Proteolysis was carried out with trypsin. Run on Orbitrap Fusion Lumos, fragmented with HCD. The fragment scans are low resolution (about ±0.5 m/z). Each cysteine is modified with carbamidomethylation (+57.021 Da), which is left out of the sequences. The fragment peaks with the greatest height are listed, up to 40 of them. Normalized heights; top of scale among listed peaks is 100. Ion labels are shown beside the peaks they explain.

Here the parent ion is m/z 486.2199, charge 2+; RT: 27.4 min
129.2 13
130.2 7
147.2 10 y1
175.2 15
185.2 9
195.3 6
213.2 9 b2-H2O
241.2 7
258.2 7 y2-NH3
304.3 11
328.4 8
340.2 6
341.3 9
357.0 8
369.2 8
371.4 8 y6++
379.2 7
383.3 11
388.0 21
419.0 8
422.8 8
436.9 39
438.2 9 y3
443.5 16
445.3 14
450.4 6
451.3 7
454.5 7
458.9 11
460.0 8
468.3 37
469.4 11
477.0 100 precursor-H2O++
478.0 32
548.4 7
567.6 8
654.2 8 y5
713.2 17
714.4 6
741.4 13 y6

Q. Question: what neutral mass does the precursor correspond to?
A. 970.425 Da; that is (m/z − 1.00728) times 2.

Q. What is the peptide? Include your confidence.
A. ETSSEYQK - 0.99

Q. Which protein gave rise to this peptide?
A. Histamine N-methyltransferase (Hnmt, Q91VF2), residues 118 to 125.